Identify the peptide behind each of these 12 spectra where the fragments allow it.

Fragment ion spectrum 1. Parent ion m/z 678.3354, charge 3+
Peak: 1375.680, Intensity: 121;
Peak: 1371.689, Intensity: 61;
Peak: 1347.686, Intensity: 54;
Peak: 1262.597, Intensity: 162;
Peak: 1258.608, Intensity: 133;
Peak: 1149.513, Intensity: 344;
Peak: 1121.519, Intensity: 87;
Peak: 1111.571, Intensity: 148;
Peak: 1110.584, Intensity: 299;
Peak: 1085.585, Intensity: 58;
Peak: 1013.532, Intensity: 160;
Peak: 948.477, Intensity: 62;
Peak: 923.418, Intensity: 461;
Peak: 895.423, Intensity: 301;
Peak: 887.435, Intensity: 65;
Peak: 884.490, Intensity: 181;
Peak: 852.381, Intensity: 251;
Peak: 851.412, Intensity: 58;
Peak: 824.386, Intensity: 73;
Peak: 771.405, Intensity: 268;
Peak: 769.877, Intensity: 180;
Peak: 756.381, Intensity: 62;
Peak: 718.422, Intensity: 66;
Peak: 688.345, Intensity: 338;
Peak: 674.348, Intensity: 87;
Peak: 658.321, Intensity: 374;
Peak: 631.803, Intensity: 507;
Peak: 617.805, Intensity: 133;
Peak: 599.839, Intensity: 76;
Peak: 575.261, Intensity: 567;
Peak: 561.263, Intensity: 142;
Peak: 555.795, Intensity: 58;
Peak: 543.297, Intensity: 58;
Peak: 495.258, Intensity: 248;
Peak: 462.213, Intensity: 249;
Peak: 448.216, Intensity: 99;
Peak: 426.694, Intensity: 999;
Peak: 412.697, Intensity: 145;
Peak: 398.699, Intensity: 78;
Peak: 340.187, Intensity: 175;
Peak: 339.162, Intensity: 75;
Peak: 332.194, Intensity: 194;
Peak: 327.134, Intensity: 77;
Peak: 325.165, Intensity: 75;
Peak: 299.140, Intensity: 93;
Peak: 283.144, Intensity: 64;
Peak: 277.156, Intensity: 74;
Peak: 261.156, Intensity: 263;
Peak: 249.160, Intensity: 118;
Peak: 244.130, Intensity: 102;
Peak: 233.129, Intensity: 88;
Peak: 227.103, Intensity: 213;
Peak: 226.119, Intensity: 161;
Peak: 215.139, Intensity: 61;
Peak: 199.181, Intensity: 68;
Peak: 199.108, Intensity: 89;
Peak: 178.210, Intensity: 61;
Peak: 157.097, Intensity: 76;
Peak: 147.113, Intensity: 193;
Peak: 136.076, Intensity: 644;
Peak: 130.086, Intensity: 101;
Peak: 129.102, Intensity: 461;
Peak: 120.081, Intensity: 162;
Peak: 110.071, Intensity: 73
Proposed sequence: none found

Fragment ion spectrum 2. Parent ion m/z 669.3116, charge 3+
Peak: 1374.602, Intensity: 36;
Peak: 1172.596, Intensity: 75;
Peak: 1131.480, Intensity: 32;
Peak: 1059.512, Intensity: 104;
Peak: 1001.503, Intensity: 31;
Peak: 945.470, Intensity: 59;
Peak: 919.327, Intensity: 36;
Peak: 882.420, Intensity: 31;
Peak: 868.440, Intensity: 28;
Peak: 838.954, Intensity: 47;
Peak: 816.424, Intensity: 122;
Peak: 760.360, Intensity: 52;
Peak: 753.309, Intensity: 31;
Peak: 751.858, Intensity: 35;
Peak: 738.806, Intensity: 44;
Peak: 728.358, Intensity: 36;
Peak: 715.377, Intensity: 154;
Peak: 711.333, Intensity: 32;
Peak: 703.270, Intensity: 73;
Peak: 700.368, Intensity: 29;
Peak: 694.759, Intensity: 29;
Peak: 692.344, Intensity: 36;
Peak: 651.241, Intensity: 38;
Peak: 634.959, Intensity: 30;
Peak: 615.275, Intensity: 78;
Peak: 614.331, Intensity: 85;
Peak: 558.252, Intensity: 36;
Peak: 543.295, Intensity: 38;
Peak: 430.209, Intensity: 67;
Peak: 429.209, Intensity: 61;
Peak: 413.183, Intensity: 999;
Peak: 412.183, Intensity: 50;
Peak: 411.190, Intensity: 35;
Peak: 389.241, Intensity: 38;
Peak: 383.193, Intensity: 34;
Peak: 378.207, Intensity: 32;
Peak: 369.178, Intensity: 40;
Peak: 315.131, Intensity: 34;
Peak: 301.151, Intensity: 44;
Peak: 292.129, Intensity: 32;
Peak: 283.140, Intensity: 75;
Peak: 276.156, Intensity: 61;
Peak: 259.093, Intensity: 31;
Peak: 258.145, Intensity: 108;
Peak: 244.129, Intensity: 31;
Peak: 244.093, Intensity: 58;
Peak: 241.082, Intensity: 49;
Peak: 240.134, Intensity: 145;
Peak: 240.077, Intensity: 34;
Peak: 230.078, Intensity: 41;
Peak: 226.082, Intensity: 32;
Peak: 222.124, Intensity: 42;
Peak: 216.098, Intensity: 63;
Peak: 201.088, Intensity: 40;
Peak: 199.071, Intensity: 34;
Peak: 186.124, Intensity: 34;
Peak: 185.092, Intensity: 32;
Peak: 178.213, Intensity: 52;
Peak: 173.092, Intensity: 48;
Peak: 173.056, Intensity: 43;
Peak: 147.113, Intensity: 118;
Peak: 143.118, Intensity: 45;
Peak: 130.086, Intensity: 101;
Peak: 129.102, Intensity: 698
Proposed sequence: unidentified

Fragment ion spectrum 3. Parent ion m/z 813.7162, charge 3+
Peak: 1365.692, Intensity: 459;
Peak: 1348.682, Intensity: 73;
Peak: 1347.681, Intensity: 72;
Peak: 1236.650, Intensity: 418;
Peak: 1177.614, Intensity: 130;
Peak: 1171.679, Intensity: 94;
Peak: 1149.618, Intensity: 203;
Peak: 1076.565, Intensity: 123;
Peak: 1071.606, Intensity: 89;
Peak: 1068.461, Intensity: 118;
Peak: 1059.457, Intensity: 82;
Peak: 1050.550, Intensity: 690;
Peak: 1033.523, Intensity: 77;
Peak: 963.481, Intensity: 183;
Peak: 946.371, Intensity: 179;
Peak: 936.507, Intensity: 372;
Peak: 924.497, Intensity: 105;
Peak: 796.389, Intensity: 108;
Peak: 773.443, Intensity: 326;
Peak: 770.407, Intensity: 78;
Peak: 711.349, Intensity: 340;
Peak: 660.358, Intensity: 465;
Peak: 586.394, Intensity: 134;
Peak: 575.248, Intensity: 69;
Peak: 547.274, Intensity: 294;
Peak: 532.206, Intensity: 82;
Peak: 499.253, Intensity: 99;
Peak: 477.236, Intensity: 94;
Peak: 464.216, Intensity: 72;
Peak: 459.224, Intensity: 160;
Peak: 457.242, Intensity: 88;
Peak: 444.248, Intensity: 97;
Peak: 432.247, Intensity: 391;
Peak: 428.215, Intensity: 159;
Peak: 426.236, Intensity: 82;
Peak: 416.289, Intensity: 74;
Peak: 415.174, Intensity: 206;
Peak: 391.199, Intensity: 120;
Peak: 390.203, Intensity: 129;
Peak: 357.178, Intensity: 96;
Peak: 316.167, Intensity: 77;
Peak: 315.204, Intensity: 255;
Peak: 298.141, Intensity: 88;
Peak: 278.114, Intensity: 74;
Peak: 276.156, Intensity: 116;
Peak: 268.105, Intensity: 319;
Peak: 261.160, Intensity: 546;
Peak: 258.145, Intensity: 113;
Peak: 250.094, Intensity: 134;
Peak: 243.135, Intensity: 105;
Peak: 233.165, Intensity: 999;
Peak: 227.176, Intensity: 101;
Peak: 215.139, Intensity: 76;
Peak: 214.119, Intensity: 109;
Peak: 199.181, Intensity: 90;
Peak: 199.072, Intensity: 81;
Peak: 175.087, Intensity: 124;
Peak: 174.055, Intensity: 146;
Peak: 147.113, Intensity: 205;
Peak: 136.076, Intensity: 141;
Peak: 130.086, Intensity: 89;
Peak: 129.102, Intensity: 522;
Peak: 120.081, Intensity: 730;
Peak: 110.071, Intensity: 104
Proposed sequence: no confident match

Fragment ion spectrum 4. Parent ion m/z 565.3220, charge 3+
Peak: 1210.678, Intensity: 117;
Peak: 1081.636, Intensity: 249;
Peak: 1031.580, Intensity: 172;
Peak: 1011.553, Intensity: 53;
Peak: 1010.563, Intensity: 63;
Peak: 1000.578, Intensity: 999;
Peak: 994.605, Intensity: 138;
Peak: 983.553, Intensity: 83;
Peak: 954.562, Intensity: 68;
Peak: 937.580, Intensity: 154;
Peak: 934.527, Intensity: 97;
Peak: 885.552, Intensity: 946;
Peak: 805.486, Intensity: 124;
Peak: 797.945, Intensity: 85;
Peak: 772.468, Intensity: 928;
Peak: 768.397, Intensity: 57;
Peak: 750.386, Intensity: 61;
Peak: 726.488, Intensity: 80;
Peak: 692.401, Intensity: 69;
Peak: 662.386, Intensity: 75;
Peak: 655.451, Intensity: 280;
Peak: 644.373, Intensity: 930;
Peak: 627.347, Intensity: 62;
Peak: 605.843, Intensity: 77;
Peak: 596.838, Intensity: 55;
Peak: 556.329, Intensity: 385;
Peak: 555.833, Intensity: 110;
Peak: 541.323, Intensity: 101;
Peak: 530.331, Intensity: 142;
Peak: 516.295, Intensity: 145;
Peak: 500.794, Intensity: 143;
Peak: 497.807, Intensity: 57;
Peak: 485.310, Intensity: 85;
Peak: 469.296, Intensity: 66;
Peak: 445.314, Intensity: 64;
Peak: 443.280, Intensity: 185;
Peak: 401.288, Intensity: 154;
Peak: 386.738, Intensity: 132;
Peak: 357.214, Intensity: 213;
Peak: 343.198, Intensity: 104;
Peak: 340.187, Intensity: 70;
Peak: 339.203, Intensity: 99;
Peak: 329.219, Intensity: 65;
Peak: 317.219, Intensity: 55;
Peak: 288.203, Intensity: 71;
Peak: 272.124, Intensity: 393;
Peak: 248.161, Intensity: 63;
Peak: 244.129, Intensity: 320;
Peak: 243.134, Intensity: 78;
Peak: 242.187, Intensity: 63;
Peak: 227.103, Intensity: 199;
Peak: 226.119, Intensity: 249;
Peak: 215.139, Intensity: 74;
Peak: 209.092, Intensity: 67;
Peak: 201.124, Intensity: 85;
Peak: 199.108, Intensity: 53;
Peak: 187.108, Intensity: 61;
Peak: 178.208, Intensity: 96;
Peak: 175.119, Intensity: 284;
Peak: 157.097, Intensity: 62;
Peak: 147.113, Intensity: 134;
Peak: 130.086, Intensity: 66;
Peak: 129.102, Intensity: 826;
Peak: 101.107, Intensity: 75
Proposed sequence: unknown

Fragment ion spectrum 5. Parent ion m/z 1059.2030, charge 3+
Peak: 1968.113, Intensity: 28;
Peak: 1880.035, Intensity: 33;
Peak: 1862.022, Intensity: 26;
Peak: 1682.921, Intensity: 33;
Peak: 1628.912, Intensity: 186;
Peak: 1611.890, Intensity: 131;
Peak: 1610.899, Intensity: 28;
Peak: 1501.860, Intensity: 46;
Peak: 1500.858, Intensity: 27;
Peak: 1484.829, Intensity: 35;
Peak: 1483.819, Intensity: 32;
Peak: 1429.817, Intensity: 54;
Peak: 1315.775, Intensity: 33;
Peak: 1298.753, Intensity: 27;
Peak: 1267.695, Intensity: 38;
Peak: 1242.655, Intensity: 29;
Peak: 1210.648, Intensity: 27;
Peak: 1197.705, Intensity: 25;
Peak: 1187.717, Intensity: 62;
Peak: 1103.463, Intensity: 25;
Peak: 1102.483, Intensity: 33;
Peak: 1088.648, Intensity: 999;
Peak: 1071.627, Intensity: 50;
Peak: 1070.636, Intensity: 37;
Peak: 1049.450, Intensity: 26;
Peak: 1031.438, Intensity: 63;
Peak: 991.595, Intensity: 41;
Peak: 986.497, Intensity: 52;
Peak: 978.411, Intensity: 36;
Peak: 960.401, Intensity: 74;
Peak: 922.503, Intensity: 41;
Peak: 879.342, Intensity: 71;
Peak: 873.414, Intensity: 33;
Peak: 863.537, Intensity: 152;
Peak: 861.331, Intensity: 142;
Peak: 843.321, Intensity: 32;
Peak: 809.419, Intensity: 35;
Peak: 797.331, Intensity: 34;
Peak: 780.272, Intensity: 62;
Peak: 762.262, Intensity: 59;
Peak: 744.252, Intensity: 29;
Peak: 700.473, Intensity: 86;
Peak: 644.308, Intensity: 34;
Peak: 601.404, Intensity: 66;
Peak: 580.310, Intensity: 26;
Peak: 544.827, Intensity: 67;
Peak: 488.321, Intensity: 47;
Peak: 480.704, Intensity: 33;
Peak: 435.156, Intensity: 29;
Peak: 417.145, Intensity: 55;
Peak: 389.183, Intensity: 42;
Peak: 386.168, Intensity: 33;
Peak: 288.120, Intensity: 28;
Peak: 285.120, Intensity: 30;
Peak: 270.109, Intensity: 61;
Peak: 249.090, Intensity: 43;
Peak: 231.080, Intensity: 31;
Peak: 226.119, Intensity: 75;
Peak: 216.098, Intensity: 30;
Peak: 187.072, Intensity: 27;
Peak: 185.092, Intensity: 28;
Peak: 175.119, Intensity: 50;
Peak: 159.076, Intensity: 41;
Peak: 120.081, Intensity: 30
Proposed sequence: none found

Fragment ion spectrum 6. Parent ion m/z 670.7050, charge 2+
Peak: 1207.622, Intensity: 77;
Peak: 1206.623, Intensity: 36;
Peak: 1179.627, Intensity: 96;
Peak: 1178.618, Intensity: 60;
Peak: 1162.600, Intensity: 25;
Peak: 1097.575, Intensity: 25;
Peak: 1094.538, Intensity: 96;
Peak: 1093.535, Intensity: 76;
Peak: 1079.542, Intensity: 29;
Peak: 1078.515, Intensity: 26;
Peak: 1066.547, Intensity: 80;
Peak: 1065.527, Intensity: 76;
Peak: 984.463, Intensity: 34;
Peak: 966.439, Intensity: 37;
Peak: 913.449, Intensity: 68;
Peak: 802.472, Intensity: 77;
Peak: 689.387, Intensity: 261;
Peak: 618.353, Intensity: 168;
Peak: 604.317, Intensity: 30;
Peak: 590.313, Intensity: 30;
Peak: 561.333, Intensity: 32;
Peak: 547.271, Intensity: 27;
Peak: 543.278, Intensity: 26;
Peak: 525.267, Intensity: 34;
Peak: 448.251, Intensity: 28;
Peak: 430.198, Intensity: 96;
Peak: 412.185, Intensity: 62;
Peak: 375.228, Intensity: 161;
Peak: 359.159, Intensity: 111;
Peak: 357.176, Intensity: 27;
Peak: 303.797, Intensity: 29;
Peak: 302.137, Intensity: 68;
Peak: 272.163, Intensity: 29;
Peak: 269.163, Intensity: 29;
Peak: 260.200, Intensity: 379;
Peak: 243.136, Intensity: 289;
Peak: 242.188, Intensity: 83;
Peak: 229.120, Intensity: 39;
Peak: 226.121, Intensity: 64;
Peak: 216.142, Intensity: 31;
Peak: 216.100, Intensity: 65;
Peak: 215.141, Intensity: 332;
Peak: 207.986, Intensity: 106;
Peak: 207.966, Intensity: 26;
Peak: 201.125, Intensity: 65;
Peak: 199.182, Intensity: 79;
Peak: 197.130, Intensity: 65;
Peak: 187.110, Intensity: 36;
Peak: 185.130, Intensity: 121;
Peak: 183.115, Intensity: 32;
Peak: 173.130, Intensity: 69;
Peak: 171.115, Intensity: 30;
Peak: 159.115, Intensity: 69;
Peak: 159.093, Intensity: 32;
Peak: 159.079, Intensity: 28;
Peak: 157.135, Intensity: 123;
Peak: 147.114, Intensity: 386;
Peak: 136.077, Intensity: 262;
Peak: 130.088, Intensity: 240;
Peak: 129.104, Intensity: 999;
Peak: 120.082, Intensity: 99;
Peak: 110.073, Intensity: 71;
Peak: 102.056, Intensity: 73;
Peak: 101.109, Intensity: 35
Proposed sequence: no reliable match

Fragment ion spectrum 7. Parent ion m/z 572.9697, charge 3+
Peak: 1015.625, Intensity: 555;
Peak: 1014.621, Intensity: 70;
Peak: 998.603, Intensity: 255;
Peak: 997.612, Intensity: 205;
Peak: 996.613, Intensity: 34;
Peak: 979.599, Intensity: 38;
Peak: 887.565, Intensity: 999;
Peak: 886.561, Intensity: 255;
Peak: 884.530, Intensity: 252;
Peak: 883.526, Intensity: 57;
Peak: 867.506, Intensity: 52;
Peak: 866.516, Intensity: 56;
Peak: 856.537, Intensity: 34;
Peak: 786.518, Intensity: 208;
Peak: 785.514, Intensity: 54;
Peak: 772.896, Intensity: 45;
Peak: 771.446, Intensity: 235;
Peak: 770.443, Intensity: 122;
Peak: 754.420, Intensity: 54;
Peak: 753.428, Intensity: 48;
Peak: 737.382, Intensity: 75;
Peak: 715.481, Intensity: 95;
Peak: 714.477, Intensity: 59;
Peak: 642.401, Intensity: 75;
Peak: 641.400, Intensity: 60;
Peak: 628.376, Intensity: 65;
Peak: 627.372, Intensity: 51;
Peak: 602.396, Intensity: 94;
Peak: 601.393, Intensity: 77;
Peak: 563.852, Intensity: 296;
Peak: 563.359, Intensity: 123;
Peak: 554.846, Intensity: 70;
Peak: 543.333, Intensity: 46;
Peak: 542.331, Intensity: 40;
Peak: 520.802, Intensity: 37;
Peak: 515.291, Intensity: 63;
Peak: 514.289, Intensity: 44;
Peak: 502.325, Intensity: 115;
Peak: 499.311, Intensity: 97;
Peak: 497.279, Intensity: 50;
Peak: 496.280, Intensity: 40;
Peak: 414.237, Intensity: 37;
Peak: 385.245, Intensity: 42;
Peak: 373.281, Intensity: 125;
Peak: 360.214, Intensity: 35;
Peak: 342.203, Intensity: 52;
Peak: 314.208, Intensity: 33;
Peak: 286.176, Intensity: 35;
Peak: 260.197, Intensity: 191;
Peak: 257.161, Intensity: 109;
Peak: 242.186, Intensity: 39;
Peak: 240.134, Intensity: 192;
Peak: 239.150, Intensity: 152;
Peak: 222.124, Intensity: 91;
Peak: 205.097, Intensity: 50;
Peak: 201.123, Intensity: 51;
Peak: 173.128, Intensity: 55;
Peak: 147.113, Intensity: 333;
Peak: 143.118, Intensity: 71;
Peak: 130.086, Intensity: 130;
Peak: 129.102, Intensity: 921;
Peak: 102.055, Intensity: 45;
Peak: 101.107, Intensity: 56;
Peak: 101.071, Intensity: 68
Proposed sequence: unidentified

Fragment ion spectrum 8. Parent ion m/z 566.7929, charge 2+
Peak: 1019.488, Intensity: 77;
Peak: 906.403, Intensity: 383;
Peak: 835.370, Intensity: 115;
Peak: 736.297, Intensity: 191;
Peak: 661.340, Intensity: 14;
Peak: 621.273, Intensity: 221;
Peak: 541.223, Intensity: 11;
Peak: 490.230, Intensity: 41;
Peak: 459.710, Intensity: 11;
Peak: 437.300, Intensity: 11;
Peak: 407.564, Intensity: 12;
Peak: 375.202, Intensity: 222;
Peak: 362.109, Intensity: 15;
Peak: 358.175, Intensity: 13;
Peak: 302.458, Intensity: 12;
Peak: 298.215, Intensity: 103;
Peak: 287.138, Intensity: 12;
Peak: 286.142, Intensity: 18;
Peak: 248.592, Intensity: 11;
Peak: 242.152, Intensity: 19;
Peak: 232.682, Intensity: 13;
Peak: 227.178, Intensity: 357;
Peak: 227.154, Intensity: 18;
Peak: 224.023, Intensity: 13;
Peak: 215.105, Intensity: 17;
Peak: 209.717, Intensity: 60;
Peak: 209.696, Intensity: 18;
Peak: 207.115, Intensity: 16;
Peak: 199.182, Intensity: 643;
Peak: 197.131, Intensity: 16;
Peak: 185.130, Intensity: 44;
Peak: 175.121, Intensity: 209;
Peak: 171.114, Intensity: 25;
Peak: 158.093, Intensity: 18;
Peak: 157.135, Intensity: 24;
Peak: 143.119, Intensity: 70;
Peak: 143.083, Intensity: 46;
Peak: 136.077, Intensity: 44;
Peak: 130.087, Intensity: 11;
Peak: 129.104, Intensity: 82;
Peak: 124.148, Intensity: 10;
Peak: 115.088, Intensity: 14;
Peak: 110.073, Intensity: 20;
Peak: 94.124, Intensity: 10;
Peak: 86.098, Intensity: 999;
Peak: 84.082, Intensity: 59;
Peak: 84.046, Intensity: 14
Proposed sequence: LIAY[Phospho]FNIAK - 99%
Chemical formula: C52H82N11O15P
Monoisotopic mass: 1131.5729 Da
Mass error: -1.5 ppm
Order not fixed by the main ion series: F5-K9
What each peak is: y(6) at 835.370, y(7) +A at 906.403, y(8) +I at 1019.488, b(2) +LI at 227.178, b(3) +A at 298.215, b(4) +Y[Phospho] at 541.223, y(1)-H2O at 129.104, y(1)-NH3 at 130.087, a(2) at 199.182, internal IA-CO at 157.135, internal IA at 185.130, internal FNI at 375.202, immonium K-NH3 at 84.082, immonium L/I at 86.098, immonium Y at 136.077

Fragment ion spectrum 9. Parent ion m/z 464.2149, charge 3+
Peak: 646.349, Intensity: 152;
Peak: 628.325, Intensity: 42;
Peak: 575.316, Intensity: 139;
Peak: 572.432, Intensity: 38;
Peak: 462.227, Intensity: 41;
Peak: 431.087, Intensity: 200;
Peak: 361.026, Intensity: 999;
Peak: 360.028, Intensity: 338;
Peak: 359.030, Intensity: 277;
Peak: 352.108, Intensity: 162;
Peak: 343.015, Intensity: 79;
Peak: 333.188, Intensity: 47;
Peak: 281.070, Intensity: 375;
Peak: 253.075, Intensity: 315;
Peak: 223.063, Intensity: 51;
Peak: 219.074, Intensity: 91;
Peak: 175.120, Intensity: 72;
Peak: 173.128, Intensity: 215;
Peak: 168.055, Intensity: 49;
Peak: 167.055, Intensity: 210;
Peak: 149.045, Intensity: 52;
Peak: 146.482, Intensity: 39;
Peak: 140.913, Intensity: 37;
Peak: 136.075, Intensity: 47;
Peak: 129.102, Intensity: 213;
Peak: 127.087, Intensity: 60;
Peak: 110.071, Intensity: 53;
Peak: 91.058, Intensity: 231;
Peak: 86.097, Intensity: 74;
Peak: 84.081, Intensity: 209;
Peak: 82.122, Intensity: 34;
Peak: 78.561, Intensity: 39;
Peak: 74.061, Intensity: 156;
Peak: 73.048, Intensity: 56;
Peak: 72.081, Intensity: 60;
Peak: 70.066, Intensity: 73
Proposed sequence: not identified

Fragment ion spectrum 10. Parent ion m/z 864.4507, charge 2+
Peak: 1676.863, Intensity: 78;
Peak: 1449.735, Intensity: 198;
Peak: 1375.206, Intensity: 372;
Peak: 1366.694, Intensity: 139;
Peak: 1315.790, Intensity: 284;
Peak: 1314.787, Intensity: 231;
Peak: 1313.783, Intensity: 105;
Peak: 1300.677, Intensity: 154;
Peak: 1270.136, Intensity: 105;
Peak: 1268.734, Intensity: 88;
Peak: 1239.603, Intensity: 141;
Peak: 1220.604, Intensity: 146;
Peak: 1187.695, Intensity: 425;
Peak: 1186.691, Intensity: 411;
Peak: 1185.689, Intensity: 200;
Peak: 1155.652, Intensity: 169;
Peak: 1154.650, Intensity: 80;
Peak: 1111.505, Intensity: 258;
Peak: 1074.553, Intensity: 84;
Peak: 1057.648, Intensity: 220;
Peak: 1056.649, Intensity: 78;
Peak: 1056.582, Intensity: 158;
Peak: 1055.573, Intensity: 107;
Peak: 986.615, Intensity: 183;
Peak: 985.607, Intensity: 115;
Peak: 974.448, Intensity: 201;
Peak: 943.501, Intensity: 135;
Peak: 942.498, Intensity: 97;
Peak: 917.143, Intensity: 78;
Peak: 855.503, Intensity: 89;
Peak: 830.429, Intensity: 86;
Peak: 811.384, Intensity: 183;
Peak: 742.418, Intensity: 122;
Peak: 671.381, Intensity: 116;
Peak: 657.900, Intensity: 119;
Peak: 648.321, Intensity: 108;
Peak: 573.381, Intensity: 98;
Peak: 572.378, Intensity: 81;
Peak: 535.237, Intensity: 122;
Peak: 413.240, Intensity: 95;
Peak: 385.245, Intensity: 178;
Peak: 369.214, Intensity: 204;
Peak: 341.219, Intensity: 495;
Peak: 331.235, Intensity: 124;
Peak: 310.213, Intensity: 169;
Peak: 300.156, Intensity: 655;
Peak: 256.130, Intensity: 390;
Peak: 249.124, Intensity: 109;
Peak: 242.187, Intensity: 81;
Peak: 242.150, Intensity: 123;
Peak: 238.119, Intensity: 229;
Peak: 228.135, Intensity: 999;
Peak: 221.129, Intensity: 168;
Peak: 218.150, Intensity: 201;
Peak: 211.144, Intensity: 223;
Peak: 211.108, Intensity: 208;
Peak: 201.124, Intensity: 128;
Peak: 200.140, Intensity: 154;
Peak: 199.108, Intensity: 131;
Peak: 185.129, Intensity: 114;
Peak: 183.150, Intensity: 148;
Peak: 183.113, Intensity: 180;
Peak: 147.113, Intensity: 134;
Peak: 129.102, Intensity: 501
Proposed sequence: none found

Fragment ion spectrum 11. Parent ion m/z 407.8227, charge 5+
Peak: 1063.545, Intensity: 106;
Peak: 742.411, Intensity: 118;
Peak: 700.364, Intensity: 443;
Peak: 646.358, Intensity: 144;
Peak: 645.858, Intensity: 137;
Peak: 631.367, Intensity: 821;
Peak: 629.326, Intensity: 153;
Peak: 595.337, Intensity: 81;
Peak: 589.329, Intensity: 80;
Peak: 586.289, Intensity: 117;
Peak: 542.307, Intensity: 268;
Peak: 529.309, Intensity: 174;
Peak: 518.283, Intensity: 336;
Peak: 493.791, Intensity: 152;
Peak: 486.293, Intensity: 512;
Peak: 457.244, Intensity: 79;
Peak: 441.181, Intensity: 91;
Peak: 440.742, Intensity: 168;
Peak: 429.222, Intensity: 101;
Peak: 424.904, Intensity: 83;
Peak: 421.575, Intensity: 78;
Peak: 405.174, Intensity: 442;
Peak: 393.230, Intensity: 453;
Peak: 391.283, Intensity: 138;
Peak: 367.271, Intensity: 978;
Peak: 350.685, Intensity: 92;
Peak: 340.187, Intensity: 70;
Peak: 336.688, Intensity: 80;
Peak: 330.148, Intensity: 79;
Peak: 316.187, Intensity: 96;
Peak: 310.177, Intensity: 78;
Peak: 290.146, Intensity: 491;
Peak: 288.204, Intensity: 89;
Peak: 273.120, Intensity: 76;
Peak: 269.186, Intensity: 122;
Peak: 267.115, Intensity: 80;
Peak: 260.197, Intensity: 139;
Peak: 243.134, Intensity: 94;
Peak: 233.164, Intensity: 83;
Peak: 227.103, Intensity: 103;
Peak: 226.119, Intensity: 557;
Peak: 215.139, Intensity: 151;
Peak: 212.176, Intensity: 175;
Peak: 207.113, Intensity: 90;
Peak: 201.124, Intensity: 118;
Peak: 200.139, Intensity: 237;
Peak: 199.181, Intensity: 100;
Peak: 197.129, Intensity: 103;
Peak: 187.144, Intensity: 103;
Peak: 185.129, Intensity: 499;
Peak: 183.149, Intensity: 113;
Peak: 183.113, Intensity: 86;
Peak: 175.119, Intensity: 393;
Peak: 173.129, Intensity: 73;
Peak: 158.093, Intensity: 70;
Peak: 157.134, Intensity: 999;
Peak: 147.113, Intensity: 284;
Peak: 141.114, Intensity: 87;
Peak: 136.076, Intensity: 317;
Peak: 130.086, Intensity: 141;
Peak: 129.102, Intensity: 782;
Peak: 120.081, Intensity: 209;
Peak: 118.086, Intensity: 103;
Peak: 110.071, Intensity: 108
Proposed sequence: none found

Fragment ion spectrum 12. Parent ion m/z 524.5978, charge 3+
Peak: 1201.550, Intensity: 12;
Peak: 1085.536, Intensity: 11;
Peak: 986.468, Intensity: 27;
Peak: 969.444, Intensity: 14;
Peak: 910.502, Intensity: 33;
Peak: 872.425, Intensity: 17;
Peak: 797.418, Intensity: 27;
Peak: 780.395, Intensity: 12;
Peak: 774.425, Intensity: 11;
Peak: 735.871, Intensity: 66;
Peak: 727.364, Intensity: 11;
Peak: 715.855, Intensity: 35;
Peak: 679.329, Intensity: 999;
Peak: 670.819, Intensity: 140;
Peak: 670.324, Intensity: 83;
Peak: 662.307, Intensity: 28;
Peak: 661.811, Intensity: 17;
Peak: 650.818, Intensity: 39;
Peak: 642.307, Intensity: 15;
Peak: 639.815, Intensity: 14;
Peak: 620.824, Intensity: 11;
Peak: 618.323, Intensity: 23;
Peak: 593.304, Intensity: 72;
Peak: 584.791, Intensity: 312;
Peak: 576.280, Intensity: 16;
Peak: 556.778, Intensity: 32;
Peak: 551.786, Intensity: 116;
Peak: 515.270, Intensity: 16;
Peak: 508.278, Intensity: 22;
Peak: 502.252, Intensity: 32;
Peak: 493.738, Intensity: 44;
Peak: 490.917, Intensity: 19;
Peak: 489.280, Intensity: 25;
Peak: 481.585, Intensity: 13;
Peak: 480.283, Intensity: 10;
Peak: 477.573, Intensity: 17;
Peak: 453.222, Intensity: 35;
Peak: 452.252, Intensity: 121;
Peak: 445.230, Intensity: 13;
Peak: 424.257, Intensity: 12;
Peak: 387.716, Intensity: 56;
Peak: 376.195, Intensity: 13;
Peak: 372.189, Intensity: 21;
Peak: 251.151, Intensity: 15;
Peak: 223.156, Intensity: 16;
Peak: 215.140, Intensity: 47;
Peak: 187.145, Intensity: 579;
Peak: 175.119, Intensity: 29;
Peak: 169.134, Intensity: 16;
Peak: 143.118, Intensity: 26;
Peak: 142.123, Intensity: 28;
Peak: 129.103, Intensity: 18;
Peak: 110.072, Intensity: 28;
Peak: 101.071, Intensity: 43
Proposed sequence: no reliable match

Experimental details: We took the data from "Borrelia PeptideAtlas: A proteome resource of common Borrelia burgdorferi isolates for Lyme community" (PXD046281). Origin (species): Borreliella burgdorferi. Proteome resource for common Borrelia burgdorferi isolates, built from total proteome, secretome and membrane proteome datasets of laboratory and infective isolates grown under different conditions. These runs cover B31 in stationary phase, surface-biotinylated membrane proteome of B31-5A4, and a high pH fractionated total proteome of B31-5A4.